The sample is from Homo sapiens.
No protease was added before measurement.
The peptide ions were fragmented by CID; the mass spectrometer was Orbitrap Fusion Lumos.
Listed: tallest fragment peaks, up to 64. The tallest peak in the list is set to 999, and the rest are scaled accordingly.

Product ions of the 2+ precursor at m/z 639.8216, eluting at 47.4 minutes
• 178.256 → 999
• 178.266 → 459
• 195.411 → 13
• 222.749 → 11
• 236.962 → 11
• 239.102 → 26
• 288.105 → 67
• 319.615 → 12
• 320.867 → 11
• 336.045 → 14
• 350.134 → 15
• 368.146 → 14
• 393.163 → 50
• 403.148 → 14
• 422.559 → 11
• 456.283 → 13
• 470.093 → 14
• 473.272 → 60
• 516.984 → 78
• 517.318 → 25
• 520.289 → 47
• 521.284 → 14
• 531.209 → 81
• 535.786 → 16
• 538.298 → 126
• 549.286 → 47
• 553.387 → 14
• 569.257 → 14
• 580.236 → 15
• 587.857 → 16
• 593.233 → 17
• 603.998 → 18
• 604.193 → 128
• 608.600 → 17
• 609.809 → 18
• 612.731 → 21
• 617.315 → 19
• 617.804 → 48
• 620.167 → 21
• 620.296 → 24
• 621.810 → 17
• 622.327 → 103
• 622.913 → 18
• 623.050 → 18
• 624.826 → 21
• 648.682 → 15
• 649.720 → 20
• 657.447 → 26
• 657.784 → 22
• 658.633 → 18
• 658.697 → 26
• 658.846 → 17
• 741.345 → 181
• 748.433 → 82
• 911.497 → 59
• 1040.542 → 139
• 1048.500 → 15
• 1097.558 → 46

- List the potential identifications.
    VTHTVPIYEGY (99%)

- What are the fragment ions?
  239.102 (y2), 350.134 (y3-H2O), 368.146 (y3), 473.272 (int. VPIY), 520.289 (b5-H2O), 531.209 (y4), 538.298 (b5), 549.286 (b10++), 741.345 (y6), 748.433 (b7), 911.497 (b8), 1040.542 (b9), 1097.558 (b10)

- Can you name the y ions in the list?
  y2, y3, y4 and y6.

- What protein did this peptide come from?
  Actin, cytoplasmic 2 (ACTG1, P63261), residues 159 to 169; number of other genes with the same peptide: 1.